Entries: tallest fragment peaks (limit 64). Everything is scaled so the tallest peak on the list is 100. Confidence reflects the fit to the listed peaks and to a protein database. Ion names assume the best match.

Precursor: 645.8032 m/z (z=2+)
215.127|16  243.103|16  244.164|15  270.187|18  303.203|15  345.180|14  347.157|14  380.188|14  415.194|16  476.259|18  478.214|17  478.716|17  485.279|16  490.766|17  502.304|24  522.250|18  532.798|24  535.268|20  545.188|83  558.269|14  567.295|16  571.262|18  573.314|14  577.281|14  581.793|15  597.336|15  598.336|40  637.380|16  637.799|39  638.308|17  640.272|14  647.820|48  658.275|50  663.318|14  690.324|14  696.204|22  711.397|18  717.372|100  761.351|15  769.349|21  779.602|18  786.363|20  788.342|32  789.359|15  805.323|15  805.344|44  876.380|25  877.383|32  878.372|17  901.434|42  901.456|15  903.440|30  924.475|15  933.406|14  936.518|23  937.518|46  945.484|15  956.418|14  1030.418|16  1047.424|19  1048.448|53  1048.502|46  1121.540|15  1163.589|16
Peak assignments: 244.164 -> y2 +PK, 522.250 -> y4 +YD, 788.342 -> y6 +EH, 901.434 -> y7 +I, 1048.502 -> y8 +F, 243.103 -> b3 +GNA, 769.349 -> b7, 1030.418 -> b9-NH3
Candidate peptides:
- GNAFIEHYDPK (90%)
Chemical formula: C59H83N15O18 | Theoretical neutral mass: 1289.6041 Da | Precursor error: -9.4 ppm | Bonds covered: 5 of 10 | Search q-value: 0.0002 | Measured neutral mass: 1289.592 Da

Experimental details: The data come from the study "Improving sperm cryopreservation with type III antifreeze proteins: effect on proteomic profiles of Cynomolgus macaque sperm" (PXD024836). Experimental condition: organism: Macaca fascicularis; material: sperm. Protease used: trypsin. Mass spectrometer: timsTOF Pro.